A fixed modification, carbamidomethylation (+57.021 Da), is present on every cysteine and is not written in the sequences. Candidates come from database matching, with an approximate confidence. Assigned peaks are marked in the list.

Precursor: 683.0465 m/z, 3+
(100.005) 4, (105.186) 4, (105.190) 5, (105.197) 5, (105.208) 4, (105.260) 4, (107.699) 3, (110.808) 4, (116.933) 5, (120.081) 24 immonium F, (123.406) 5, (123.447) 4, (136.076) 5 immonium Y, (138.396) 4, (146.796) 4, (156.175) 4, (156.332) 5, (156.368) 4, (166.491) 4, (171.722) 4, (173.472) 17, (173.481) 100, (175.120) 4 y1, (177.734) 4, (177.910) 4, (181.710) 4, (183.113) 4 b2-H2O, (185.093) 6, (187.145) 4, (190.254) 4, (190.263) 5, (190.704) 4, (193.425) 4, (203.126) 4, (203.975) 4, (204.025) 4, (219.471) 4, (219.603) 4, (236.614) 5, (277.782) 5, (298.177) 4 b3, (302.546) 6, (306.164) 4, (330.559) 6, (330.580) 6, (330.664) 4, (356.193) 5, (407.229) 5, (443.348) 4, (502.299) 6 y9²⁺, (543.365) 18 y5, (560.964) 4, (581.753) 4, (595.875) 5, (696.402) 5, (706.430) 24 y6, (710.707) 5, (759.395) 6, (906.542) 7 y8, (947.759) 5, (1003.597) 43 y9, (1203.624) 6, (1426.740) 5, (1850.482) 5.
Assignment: ISPSNIGEVFPSIYGVVLR
Posterior probability: 90%
Modifications: none
Error: +1.3 ppm
Intensity explained: 29%
Backbone bonds with an ion: 6 of 18
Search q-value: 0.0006
Taxon: Nitratidesulfovibrio vulgaris
Observed mass: 2046.118 Da
Residues whose order the peaks leave open: I1-P3, S4-F10, S12-I13, G15-L18

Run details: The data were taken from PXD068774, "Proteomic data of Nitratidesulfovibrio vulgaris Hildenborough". This one is from Nitratidesulfovibrio vulgaris str. Hildenborough. Recorded for this sample: strain: Hildenborough DSM 644; material: whole cell pellet; treatment: no sulfamethoxazole; dose: 0 µM; medium: hydrogen, acetate, sulfate; time: day 31, late stationary phase; extract: tryptic digest of crude extract. Digestion enzyme: trypsin. Instrument: Orbitrap Fusion; fragmentation: HCD.